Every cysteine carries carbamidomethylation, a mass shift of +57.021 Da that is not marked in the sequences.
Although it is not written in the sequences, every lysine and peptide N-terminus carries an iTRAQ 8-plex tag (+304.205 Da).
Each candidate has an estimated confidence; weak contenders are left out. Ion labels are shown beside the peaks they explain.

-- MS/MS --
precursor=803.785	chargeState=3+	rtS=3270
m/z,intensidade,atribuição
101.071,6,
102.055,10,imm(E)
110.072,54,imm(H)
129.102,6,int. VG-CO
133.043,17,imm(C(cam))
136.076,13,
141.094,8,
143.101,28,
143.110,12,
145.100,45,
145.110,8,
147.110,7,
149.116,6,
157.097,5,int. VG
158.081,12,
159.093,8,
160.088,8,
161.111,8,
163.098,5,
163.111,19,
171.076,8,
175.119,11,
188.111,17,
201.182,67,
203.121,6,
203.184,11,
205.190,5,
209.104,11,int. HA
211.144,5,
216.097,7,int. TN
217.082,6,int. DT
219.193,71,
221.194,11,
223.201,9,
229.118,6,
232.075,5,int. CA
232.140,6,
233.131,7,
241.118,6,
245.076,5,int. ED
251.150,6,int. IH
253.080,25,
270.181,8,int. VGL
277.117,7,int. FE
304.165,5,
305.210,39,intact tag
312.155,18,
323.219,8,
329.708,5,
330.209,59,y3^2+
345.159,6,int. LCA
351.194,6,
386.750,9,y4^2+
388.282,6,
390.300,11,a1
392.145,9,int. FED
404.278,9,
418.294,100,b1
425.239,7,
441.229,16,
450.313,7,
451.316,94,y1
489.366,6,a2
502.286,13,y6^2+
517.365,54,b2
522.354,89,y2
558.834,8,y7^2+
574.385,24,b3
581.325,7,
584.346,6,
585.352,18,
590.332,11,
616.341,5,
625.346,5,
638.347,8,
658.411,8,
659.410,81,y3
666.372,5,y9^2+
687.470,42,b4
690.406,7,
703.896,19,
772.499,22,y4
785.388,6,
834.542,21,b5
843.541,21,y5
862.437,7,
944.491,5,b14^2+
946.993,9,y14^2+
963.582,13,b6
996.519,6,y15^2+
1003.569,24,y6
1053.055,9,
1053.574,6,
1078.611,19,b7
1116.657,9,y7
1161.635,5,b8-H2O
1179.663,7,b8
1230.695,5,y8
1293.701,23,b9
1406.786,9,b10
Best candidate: LVGLFEDTNLCAIHAK (confidence 99%)
Modifications: only the fixed ones | Backbone bonds with an ion: 15 of 15 | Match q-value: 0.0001 | Measured neutral mass: 2408.333 Da | Residues whose order the peaks leave open: none

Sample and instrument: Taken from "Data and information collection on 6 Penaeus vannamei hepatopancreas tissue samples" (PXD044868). The sample derives from Penaeus vannamei. The sample: material: hepatopancreas; treatment: white spot syndrome virus infection; time: 12 h post infection. Proteolysis was carried out with trypsin. Acquired on Q Exactive HF.